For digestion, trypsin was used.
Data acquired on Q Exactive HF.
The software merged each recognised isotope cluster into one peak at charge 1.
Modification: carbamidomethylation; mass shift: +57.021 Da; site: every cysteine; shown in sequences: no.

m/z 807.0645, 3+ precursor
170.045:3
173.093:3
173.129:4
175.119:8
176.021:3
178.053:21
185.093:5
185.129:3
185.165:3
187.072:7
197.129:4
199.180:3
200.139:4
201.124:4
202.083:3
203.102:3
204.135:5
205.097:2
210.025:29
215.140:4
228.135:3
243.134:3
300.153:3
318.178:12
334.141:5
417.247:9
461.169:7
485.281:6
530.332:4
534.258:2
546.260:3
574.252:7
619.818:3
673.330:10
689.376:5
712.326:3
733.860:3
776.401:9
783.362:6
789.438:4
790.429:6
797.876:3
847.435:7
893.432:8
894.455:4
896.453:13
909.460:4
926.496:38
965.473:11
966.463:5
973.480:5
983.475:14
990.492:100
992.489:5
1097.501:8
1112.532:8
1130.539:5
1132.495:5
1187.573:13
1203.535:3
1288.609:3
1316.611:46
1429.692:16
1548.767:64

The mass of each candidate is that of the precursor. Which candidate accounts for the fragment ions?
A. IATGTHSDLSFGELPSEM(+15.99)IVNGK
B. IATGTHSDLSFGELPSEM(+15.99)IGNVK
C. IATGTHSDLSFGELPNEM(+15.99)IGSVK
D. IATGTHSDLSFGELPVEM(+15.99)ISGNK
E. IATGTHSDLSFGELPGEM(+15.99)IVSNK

Final answer: A, IATGTHSDLSFGELPSEM(+15.99)IVNGK.

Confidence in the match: 0.99
Peak annotations:
  990.492 y9
  1316.611 b13
  926.496 y9-CH4SO
  1429.692 b14
  983.475 b10
  1187.573 b12
  896.453 b9
  318.178 y3
  965.473 b10-H2O
  417.247 y4
  1112.532 b11-H2O
  893.432 y8
  574.252 internal PSEM(+15.99)I
  461.169 internal PSEM(+15.99)
  187.072 internal GE
  783.362 b8
  973.480 y9-NH3
  204.135 y2
  185.093 internal PS
  1130.539 b11
  334.141 internal FGE
  173.129 internal LS-CO
  530.332 y5
  215.140 internal EL-CO
  201.124 internal LS
  243.134 internal EL
  185.129 b2
  173.093 internal AT
  205.097 internal FG